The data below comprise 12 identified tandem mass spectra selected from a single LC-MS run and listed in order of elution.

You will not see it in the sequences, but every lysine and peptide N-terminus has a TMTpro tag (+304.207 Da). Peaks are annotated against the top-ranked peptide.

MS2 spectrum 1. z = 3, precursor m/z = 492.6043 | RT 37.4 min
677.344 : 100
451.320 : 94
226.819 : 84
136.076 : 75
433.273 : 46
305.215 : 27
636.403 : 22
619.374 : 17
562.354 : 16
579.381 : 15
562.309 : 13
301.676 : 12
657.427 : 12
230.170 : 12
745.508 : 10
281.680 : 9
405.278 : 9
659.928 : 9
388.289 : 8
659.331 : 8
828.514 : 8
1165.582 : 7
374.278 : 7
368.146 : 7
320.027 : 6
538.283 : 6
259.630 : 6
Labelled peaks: b_3 at 677.344 | y_1 at 451.320 | imm Y at 136.076 | b_1 at 433.273 | whole tag at 305.215 | y_3 at 636.403 | y_3-NH3 at 619.374 | y_2-NH3 at 562.354 | y_2 at 579.381 | b_2 at 562.309 | y_2-NH3²⁺ at 281.680 | a_1 at 405.278 | b_3-H2O at 659.331
Interpretation: QEDYGQK
Match confidence: 98%
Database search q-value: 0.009

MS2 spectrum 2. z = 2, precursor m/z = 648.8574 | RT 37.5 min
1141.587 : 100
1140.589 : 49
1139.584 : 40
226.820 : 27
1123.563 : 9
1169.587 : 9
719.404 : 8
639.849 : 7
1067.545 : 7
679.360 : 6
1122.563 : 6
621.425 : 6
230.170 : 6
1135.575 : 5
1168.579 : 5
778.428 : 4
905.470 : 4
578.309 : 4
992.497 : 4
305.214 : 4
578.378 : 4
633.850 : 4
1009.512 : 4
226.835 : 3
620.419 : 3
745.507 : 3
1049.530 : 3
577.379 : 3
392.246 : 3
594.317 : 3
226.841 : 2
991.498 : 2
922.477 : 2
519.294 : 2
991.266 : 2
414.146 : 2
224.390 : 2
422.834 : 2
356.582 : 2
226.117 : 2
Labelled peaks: y_7 at 719.404 | prec-H2O²⁺ at 639.849 | b_4 at 679.360 | b_5 at 778.428 | y_9 at 905.470 | b_3 at 578.309 | whole tag at 305.214 | b_8 at 1009.512 | b_1 at 392.246 | b_8-H2O at 991.498 | b_7 at 922.477 | y_5 at 519.294
Interpretation: SGETVSGSLR
Match confidence: 90%
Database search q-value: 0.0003

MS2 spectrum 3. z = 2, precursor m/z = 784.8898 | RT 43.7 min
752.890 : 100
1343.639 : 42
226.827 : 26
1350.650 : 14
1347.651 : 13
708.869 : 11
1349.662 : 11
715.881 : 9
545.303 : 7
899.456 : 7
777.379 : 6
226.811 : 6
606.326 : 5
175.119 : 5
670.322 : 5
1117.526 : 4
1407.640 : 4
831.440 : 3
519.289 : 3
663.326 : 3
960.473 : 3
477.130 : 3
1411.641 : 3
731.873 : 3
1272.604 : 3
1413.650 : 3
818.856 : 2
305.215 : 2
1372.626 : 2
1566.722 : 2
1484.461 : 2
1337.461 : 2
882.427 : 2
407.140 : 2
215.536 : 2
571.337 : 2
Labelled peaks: prec-CH4SO²⁺ at 752.890 | y_4 at 545.303 | y_7 at 899.456 | b_3-CH4SO at 606.326 | y_1 at 175.119 | b_3 at 670.322 | y_9 at 1117.526 | b_2-CH4SO at 519.289 | b_6-CH4SO at 960.473 | whole tag at 305.215 | y_7-NH3 at 882.427
Interpretation: M(+15.99)MSPQEQLER
Match confidence: 90%
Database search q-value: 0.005

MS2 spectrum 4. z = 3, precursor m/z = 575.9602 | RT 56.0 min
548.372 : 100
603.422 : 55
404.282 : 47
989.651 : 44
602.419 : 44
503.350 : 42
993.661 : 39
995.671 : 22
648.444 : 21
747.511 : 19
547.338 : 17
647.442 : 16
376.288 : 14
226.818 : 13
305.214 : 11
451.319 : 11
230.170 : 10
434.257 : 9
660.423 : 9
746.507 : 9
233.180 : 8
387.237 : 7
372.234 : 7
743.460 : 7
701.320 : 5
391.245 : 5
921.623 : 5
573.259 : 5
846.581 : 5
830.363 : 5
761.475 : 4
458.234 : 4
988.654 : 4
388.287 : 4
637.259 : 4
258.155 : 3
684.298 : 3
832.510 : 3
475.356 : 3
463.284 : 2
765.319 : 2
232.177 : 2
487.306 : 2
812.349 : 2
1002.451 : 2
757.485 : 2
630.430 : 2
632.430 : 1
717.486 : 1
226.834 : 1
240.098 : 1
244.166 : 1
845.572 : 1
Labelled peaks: b_2 at 547.338 | whole tag at 305.214 | b_1 at 434.257 | b_3 at 660.423 | b_4-H2O at 743.460 | y_6-CH4SO at 701.320 | y_5-CH4SO at 573.259 | y_7-CH4SO at 830.363 | b_4 at 761.475 | y_4-CH4SO at 458.234 | y_5 at 637.259 | y_2-CH4SO at 258.155 | b_5 at 832.510 | y_6 at 765.319 | y_9-CH4SO at 1002.451 | a_3 at 632.430
Interpretation: ELLTAEQDAEM(+15.99)R
Match confidence: 90%
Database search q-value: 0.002

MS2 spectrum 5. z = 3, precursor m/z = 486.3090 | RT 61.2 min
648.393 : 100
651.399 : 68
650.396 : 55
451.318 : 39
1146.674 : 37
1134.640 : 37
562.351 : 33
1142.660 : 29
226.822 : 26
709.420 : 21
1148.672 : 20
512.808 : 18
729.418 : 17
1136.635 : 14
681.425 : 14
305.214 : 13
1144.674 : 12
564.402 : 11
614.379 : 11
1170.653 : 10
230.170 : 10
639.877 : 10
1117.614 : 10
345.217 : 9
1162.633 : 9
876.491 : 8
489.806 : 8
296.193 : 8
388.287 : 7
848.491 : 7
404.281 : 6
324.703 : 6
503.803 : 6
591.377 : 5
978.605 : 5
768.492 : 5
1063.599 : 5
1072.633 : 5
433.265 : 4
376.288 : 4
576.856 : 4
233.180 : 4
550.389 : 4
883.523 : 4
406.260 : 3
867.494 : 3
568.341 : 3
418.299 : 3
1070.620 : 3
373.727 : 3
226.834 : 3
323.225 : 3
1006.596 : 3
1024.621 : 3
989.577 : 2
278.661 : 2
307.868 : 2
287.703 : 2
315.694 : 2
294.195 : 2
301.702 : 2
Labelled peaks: y_1 at 451.318 | b_4-NH3 at 729.418 | whole tag at 305.214 | y_2 at 564.402 | b_3²⁺ at 345.217 | b_5-NH3 at 876.491 | b_6²⁺ at 503.803 | a_6 at 978.605 | y_4 at 768.492 | y_5 at 883.523 | b_1 at 418.299 | b_4²⁺ at 373.727 | b_6 at 1006.596 | b_6-NH3 at 989.577 | b_2²⁺ at 287.703
Interpretation: LRDGFLK
Match confidence: 90%
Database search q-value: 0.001

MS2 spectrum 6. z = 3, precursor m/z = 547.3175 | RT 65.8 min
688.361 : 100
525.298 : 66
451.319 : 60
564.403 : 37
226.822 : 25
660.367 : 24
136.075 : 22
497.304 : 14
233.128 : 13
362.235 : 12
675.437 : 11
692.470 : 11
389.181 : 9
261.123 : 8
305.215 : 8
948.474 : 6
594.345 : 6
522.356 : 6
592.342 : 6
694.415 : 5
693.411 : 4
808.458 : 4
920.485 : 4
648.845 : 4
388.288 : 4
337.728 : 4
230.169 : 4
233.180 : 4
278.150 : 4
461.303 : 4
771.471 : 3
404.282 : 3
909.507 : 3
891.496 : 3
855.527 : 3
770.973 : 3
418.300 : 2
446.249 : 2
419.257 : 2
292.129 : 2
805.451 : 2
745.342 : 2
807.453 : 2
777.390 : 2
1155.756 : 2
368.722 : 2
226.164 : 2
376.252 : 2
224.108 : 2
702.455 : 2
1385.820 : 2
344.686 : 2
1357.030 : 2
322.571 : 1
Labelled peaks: b_3 at 688.361 | b_2 at 525.298 | y_1 at 451.319 | y_2 at 564.403 | a_3 at 660.367 | imm Y at 136.075 | a_2 at 497.304 | internal YP-CO at 233.128 | b_1 at 362.235 | y_3-NH3 at 675.437 | internal PYQ at 389.181 | internal YP at 261.123 | whole tag at 305.215 | b_5 at 948.474 | a_5 at 920.485 | y_4 at 855.527 | internal YQ at 292.129 | y_1²⁺ at 226.164
Interpretation: GYYPYQLK
Match confidence: 99%
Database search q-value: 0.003

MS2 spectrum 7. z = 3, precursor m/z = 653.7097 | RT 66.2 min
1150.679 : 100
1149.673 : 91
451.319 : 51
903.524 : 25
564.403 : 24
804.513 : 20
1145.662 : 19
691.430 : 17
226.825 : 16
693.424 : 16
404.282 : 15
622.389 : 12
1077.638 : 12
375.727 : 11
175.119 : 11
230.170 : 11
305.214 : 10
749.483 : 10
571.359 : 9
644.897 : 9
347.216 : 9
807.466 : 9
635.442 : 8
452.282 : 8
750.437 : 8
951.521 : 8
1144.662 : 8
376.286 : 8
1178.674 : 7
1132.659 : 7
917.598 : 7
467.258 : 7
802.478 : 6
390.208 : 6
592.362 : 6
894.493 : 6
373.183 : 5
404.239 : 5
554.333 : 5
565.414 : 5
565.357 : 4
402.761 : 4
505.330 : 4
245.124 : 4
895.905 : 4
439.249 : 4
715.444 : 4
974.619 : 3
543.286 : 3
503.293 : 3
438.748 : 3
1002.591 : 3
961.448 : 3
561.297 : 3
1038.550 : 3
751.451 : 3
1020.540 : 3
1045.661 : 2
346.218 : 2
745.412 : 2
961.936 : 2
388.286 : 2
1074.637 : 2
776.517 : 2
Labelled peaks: y_1 at 451.319 | y_2 at 564.403 | b_4 at 693.424 | b_3 at 622.389 | whole tag at 305.214 | y_4 at 749.483 | b_6 at 807.466 | y_3 at 635.442 | b_1 at 452.282 | b_8 at 951.521 | b_7 at 894.493 | b_9 at 1038.550 | b_9-H2O at 1020.540 | y_14-H2O²⁺ at 745.412
Interpretation: FLGAGGSGSTANAIK
Match confidence: 99%
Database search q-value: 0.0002
Further peaks fit a co-eluting peptide: VTSVLIGASR (2+), giving y_1 at 175.119 | y_4 at 390.208 | y_5 at 503.293 | b_2 at 505.330 | b_3 at 592.362 | b_4 at 691.430 | y_7 at 715.444 | y_8 at 802.478 | b_5 at 804.513 | y_9 at 903.524 | b_6 at 917.598 | b_7 at 974.619 | b_8 at 1045.661

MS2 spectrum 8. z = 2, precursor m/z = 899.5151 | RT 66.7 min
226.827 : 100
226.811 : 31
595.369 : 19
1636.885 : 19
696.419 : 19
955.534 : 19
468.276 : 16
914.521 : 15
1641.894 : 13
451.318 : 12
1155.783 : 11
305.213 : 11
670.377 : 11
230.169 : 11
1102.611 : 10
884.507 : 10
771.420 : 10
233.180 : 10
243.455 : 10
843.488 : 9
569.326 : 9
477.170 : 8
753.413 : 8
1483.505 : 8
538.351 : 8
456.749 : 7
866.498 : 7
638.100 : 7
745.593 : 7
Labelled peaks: y_3 at 595.369 | y_4 at 696.419 | b_6 at 955.534 | b_1 at 468.276 | y_6 at 914.521 | y_1 at 451.318 | whole tag at 305.213 | b_3 at 670.377 | b_7 at 1102.611 | b_5 at 884.507 | b_4 at 771.420 | y_5 at 843.488 | b_2 at 569.326 | b_4-H2O at 753.413 | y_2 at 538.351 | b_5-H2O at 866.498
Interpretation: YTTTIAFTGSK
Match confidence: 99%
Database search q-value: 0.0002

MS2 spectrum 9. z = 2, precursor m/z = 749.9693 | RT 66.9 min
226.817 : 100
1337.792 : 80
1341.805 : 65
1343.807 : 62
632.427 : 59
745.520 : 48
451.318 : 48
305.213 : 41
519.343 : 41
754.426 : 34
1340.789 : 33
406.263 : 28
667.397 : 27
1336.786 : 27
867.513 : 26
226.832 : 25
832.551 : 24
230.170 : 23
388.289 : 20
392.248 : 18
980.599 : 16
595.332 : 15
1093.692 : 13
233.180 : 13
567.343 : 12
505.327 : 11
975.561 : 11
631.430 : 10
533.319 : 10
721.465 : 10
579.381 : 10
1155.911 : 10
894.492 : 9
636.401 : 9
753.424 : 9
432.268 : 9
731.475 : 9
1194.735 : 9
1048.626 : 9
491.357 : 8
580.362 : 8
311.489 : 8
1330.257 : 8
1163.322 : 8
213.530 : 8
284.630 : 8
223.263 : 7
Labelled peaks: b_3 at 632.427 | b_4 at 745.520 | y_1 at 451.318 | whole tag at 305.213 | b_2 at 519.343 | y_4 at 754.426 | b_1 at 406.263 | y_3 at 667.397 | y_5 at 867.513 | b_5 at 832.551 | y_6 at 980.599 | y_7 at 1093.692 | b_7 at 1048.626 | a_2 at 491.357 | y_2 at 580.362
Interpretation: TLLLSSEK
Match confidence: 99%
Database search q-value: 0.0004

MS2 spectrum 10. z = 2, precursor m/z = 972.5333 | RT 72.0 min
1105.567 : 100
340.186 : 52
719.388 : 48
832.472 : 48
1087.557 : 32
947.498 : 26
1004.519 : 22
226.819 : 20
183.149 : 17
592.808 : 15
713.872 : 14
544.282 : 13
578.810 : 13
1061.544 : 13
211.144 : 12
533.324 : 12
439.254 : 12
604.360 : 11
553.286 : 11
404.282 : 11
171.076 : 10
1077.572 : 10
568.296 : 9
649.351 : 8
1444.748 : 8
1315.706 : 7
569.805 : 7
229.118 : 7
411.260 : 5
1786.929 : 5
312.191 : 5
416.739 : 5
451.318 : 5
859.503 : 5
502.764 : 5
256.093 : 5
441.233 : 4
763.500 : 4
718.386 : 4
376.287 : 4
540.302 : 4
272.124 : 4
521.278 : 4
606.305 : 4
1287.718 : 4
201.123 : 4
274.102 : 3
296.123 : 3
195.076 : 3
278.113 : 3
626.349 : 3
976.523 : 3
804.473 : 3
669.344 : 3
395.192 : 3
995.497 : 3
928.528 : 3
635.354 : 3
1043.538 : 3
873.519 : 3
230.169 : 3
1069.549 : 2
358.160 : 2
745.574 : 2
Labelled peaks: y_1 at 451.318 | y_4 at 763.500 | y_10-H2O²⁺ at 718.386 | b_3 at 606.305 | b_6 at 995.497
Interpretation: EGDFLEADAQLK
Match confidence: 85%
Competing matches: EGDLFEADAQLK 5%
The order of two neighbouring residues is in doubt.
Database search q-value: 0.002

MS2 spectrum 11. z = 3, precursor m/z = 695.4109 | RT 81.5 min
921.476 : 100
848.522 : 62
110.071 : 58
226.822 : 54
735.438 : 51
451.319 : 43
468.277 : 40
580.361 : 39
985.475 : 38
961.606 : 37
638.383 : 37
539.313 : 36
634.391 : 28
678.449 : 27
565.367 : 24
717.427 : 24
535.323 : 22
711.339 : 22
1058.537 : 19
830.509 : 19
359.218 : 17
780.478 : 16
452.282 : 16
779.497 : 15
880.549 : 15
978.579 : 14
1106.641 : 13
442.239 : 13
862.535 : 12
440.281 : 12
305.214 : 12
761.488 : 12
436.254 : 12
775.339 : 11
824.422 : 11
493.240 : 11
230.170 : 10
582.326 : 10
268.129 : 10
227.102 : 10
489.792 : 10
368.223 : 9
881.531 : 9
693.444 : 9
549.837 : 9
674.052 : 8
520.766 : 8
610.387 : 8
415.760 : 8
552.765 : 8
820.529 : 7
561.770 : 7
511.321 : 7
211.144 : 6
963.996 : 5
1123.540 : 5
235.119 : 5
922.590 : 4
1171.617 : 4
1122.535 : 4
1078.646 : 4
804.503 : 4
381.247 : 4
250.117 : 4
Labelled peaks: y_1 at 451.319 | y_2 at 580.361 | b_3 at 678.449 | b_2 at 565.367 | y_4 at 780.478 | b_1 at 452.282 | b_4 at 779.497 | b_5 at 880.549 | y_6 at 978.579 | b_7 at 1106.641 | b_5-H2O at 862.535 | whole tag at 305.214 | b_4-H2O at 761.488 | y_6²⁺ at 489.792 | y_5 at 881.531 | y_3 at 693.444 | a_7 at 1078.646
Interpretation: FLITTPEPTSIEK
Match confidence: 99%
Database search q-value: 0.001

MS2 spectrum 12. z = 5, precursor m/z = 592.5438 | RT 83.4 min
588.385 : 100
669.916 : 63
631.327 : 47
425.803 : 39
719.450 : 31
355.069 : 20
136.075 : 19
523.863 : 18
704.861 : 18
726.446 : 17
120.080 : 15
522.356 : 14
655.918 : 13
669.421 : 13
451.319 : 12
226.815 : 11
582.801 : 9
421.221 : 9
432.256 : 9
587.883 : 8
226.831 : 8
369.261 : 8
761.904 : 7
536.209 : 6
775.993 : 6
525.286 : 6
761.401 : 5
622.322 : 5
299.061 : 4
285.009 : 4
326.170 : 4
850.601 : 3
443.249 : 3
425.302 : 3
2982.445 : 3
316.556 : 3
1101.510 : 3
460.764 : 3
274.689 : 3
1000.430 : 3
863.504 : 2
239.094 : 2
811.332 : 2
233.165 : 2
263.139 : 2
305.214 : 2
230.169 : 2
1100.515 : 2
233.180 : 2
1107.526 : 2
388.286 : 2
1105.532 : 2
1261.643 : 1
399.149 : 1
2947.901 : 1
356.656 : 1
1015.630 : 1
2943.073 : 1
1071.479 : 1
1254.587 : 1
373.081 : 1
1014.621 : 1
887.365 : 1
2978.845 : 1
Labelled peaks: b_5²⁺ at 588.385 | b_6²⁺ at 669.916 | y_9²⁺ at 631.327 | b_2²⁺ at 425.803 | b_7²⁺ at 719.450 | imm Y at 136.075 | b_4²⁺ at 523.863 | y_10²⁺ at 704.861 | y_4 at 726.446 | imm F at 120.080 | y_2 at 522.356 | y_3 at 669.421 | y_1 at 451.319 | y_8²⁺ at 582.801 | y_9³⁺ at 421.221 | y_5²⁺ at 432.256 | b_1²⁺ at 369.261 | y_11²⁺ iso1 at 761.904 | internal PDEGH at 536.209 | b_8²⁺ at 775.993 | y_7²⁺ at 525.286 | y_11²⁺ at 761.401 | y_9-H2O²⁺ at 622.322 | internal PVE at 326.170 | b_2 at 850.601 | y_6²⁺ at 460.764 | y_5 at 863.504 | internal YV at 263.139 | whole tag at 305.214 | y_9 at 1261.643 | internal PDEG at 399.149
Interpretation: KIPVEYVLFPDEGHGFAK
Match confidence: 99%
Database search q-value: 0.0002

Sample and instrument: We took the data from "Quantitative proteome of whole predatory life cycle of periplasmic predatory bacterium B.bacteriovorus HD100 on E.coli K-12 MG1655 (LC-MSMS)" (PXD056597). Source species: Bdellovibrio bacteriovorus HD100. The study measures the proteome of the predatory bacterium Bdellovibrio bacteriovorus HD100 across its whole predatory life cycle on Escherichia coli K-12 MG1655 prey, sampling from 15 min to 7 h after mixing, plus attack-phase predator and prey-only controls. Each biological replicate (five in total) was TMTpro 18-plex labelled with a pooled reference, then fractionated at high pH before LC-MS/MS. The sample: strain: HD100 and K-12 MG1655; material: cell pellet; genotype: wild type; medium: Ca/HEPES buffer. The protein sample was treated with trypsin for digestion. Data acquired on Orbitrap Fusion Lumos.